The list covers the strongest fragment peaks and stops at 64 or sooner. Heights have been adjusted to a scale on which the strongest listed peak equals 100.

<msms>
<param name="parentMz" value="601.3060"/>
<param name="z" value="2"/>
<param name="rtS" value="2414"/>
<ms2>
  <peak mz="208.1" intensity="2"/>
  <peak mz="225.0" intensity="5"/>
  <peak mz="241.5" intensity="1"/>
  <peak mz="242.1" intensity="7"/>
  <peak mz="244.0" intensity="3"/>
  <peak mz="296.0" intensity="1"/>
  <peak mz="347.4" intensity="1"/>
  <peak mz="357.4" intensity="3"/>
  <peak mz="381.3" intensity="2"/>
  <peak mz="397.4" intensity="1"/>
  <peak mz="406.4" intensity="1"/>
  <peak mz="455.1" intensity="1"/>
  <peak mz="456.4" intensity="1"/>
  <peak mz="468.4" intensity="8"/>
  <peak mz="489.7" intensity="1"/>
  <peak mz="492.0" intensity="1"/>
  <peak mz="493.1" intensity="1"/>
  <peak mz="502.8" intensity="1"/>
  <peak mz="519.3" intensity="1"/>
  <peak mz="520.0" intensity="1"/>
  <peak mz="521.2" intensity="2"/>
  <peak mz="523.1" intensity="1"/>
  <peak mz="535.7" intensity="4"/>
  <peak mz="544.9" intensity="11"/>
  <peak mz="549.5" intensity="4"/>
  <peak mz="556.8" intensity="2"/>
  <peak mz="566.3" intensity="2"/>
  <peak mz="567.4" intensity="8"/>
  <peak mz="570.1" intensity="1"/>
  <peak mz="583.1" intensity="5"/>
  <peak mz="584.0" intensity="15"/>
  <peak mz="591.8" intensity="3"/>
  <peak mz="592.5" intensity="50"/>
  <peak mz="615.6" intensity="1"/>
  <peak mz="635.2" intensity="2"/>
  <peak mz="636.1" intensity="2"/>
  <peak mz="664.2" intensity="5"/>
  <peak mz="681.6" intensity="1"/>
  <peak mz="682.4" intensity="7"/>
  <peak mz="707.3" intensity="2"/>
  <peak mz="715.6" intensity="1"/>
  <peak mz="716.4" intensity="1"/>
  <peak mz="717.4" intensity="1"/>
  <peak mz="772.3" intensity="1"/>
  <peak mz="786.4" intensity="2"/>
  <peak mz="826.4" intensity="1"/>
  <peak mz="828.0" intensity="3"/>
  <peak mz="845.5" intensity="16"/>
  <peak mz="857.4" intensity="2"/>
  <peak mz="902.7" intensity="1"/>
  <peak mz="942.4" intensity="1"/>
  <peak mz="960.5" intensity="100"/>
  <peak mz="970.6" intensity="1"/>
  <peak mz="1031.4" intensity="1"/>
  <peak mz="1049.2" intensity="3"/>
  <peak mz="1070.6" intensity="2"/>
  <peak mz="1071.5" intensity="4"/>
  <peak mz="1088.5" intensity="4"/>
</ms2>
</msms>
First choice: IQDYDVSLDK[Label:13C(6)] (99%)
Modified residues: a heavy SILAC label on K10
Monoisotopic mass: 1200.5970 Da
Share of listed intensity explained: 73%
Peak labels: 468.4 -> y4; 567.4 -> y5; 682.4 -> y6; 845.5 -> y7; 960.5 -> y8; 1088.5 -> y9; 544.9 -> y9++; 242.1 -> b2; 357.4 -> b3; 635.2 -> b5; 549.5 -> y5-H2O; 664.2 -> y6-H2O; 1071.5 -> y9-NH3; 225.0 -> b2-NH3; 592.5 -> precursor-H2O++

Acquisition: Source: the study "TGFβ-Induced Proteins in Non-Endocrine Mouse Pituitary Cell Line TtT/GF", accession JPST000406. The sample derives from Mus musculus. Sample details: strain: TtT/GF; material: cultured cells; silac mix: vehicle (light) and SB431542 TGFβ receptor I inhibitor (heavy); fraction: fraction 2. Digestion enzyme: trypsin. Acquired on LTQ Orbitrap. Fragment tolerance: 0.5 m/z.